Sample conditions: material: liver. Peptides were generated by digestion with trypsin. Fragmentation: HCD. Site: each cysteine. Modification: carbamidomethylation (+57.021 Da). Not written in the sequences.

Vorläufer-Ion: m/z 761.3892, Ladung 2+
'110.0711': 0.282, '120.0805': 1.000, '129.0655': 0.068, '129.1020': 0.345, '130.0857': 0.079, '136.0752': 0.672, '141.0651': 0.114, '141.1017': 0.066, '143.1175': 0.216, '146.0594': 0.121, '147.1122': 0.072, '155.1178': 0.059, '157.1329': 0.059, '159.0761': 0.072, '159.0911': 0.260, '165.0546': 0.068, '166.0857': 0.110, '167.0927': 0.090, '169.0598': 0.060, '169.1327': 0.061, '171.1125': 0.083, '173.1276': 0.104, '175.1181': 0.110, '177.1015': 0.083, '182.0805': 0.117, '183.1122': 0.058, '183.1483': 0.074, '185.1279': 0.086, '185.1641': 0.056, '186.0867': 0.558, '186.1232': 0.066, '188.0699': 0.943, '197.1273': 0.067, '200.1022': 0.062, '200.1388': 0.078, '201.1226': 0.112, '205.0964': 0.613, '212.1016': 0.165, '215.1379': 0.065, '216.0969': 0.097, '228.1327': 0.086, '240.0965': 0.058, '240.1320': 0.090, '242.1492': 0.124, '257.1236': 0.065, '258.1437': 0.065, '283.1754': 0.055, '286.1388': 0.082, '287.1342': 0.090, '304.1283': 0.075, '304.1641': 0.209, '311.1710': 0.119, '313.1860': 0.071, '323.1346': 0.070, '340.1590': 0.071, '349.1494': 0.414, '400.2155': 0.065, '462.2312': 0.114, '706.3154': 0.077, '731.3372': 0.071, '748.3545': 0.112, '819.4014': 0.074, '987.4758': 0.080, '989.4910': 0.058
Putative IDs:
  ANYLSQALQAGTVW (secure, 99%)
Modifications: none
Calculated mass: 1520.7623 Da
Error: +1.0 ppm
Share of listed intensity explained: 36%
Precursor neutral mass: 1520.764 Da
Order taken from the database: A1-N2, S5-A7, L8-Q9, A10-T12
Ions assigned: 136.0752 Y immonium | 205.0964 y1 | 186.0867 b2 | 349.1494 b3 | 159.0911 W immonium | 304.1641 y2 | 462.2312 b4 | 748.3545 b7 | 240.1320 internal-GTV-18 | 287.1342 internal-SQA | 731.3372 b7-17 | 313.1860 internal-QAL | 258.1437 internal-GTV | 257.1236 internal-QAG | 400.2155 internal-LSQA | 169.0598 b2-17 | 989.4910 b9